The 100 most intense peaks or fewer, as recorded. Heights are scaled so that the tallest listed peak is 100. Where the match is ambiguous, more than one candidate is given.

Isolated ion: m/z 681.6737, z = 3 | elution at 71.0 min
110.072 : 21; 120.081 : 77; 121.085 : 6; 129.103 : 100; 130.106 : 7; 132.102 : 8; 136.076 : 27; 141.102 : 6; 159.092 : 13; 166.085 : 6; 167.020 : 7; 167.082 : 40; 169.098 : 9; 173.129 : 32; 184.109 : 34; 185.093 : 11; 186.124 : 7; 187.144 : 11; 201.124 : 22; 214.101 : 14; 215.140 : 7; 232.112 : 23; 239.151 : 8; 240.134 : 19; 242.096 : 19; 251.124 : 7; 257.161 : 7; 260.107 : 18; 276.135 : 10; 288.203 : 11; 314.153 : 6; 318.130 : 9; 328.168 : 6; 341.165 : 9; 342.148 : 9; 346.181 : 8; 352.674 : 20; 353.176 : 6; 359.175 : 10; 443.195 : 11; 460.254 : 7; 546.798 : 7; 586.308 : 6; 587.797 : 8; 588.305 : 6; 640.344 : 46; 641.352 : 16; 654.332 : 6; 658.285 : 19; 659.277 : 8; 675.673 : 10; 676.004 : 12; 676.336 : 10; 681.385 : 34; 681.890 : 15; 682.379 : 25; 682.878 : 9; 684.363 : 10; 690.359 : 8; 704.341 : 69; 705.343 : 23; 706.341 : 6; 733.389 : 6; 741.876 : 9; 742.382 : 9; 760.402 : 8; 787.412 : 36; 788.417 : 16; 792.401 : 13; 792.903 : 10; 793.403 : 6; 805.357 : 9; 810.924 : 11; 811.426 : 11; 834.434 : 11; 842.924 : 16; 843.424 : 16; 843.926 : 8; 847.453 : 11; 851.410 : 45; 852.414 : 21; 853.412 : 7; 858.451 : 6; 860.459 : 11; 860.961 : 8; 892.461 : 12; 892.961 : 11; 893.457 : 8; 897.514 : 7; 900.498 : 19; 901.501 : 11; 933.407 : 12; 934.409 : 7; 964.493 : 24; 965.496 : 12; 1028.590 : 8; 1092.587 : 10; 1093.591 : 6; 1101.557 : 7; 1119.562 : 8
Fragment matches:
m/z 120.081: F immonium
m/z 121.085: F immonium M+1
m/z 132.102: y1
m/z 232.112: a2
m/z 242.096: b2-H2O
m/z 260.107: b2
m/z 288.203: y2
m/z 318.130: TTD internal
m/z 341.165: b3-H2O
m/z 342.148: b3-NH3
m/z 352.674: y6(2+)
m/z 353.176: y6(2+) M+1
m/z 359.175: b3
m/z 443.195: b4-NH3
m/z 460.254: y4
m/z 546.798: y9(2+)
m/z 587.797: b10-H2O(2+)
m/z 588.305: b10-H2O(2+) M+1
m/z 640.344: y6-CH4SO
m/z 641.352: y6-CH4SO M+1
m/z 658.285: b6-H2O
m/z 659.277: b6-NH3
m/z 675.673: parent-H2O(3+)
m/z 676.004: parent-H2O(3+) M+1
m/z 676.336: parent-H2O(3+) M+2
m/z 684.363: y11(2+)
m/z 704.341: y6
m/z 705.343: y6 M+1
m/z 706.341: y6 M+2
m/z 741.876: y12(2+)
m/z 742.382: y12(2+) M+1
m/z 760.402: y13-CH4SO(2+)
m/z 787.412: y7-CH4SO
m/z 788.417: y7-CH4SO M+1
m/z 792.401: y13(2+)
m/z 792.903: y13(2+) M+1
m/z 793.403: y13(2+) M+2
m/z 805.357: b7-H2O
m/z 810.924: y14-CH4SO(2+)
m/z 811.426: y14-CH4SO(2+) M+1
m/z 842.924: y14(2+)
m/z 843.424: y14(2+) M+1
m/z 843.926: y14(2+) M+2
m/z 851.410: y7
m/z 852.414: y7 M+1
m/z 853.412: y7 M+2
m/z 860.459: y15-CH4SO(2+)
m/z 860.961: y15-CH4SO(2+) M+1
m/z 892.461: y15(2+)
m/z 892.961: y15(2+) M+1
m/z 893.457: y15(2+) M+2
m/z 900.498: y8-CH4SO
m/z 901.501: y8-CH4SO M+1
m/z 933.407: b8-H2O
m/z 934.409: b8-H2O M+1
m/z 964.493: y8
m/z 965.496: y8 M+1
m/z 1028.590: y9-CH4SO
m/z 1092.587: y9
m/z 1093.591: y9 M+1
Assignment: QMVTTDFQKIFPM[+15.9949]GDRL (0.99)
Calculated monoisotopic mass: 2041.9965 Da
Error: +1.3 ppm
Intensity explained: 60%
Bonds covered: 12 of 16
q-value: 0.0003
Protein: Proteasome subunit beta type-3 (PSMB3, P49720)
Measured neutral mass: 2041.999 Da
Order not shown by the fragments: Q1-M2, F7-Q8, P12-M13, G14-D15

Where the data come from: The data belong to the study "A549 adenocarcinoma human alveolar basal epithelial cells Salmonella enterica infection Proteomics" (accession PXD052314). Organisms in this study: Escherichia coli and Homo sapiens. The samples were not digested with a protease. Acquisition details: instrument Orbitrap Exploris 480, fragmentation HCD.